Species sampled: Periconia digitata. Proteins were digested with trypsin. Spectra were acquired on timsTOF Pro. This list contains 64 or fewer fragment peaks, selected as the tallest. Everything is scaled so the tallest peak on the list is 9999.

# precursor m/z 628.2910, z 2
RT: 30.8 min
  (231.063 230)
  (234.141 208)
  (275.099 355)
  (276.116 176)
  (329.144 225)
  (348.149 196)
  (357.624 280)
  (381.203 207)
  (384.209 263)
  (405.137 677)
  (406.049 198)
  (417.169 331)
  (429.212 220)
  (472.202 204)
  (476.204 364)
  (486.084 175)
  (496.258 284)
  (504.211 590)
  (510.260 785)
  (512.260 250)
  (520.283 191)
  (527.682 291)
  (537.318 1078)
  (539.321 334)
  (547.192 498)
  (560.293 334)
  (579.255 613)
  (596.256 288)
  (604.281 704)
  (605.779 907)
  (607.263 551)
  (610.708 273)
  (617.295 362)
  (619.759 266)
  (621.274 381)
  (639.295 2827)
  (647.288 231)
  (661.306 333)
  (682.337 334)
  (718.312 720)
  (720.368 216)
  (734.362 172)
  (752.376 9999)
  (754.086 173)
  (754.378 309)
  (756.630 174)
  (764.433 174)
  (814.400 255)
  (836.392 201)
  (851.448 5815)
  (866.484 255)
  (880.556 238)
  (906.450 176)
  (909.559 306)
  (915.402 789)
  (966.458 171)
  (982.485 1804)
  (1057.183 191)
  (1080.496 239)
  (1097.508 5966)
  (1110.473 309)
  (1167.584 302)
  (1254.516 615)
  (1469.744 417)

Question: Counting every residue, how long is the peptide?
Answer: Number of residues: 11.

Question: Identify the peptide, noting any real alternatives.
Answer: SADMVLEEFSK (confident, 99%)

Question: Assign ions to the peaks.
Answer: 234.141 -> y2, 510.260 -> y4, 639.295 -> y5, 752.376 -> y6, 851.448 -> y7, 982.485 -> y8, 1097.508 -> y9, 405.137 -> b4, 504.211 -> b5, 617.295 -> b6, 621.274 -> y5-H2O, 734.362 -> y6-H2O, 1080.496 -> y9-NH3

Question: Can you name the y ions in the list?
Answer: y2, y4, y5, y6, y7, y8 and y9.

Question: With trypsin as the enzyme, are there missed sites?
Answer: There are none.

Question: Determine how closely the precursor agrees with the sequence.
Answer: The m/z calculates to 628.2974, so the error is -10.2 ppm.

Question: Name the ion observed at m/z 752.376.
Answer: At m/z 752.376 the ion is y6, which denotes the last 6 residues (LEEFSK), charge 1+.